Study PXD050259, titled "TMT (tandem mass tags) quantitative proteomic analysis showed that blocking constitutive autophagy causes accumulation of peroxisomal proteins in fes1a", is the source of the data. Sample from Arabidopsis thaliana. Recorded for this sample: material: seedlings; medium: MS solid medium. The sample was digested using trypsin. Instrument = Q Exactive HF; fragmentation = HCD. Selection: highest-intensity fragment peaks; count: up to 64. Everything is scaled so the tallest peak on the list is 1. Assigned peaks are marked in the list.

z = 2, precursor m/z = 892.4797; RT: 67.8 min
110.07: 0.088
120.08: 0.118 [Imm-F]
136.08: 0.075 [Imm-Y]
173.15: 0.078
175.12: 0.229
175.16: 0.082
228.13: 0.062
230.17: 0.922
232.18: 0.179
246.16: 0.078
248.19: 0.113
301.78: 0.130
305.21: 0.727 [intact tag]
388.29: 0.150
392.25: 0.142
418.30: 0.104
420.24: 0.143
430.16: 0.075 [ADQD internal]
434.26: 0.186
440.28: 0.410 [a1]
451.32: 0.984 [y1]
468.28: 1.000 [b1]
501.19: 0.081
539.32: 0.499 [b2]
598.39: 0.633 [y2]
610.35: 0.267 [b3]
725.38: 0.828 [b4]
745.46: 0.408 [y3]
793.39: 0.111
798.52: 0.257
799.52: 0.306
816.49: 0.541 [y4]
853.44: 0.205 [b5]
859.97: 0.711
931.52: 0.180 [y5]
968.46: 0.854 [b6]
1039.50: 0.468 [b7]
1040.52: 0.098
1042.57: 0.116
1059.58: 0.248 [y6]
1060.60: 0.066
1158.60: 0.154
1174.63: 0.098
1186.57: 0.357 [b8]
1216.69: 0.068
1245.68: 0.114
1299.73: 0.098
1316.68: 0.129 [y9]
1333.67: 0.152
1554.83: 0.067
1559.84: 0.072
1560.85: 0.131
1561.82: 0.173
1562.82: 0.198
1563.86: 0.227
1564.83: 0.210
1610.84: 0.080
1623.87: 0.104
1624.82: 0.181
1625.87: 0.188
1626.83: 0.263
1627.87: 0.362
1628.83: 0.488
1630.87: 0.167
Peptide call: [+304.2071]-YAADQDAFFK[+304.2071] (confidence 99%)
PTMs: a TMTpro tag on the N-terminus and a TMTpro tag on K10
Molecular formula: C71[13C]14H124N14[15N]4O23
Calculated mass: 1782.9438 Da
Intensity explained: 53%
Bond coverage: 9 of 9
Precursor neutral mass: 1782.945 Da
Residues whose order the peaks leave open: none